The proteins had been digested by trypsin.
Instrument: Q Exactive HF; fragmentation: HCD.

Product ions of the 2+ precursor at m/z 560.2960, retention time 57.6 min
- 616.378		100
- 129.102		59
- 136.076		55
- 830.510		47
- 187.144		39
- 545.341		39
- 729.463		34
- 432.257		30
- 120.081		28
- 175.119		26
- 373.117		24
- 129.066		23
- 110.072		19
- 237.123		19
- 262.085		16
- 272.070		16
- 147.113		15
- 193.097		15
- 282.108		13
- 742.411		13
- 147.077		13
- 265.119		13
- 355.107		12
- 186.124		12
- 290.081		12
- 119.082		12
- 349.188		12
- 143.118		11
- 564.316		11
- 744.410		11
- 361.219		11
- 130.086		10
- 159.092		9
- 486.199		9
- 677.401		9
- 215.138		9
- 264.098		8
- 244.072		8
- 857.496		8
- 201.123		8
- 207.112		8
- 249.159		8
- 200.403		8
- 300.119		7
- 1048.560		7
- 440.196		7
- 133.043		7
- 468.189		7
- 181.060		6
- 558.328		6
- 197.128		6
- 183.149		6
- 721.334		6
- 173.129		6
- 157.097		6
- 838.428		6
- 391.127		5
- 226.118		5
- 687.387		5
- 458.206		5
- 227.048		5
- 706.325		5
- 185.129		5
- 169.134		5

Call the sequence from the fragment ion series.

Precursor record: m/z 560.2960 | charge 2+ | neutral mass 1118.577 Da.

We read the y series from the C-terminus, starting from water plus a proton (19.018):
y1 175.119: +156.101 = R
y3 361.219: +186.100 = perhaps S + V (order unknown)
y4 432.257: +71.038 = A
y5 545.341: +113.084 = L/I
y6 616.378: +71.037 = A
y7 729.463: +113.085 = L/I
y8 830.510: +101.047 = T
From the last y ion up to MH+: 289.07 = perhaps C(+57.02) + E (order unknown)

From a start of one proton (1.007), the b ions read from the N-terminal end:
b2 290.081: +289.074 = perhaps C(+57.02) + E (order unknown)
b3 391.127: +101.046 = T

Together the steps give {289.074}TLALA{186.100}R, with each open stretch written as its mass. L is written for L/I.

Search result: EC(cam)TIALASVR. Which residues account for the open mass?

EC(cam) weighs 289.073, for the gap of 289.074.
SV weighs 186.100, for the gap of 186.100.
The peptide's calculated mass is 1118.575 Da.

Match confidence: 0.99
Ions assigned:
133.043: imm C(cam)
175.119: y1
262.085: a2
272.070: b2-H2O
290.081: b2
361.219: y3
373.117: b3-H2O
391.127: b3
432.257: y4
486.199: b4-H2O
545.341: y5
616.378: y6
729.463: y7
830.510: y8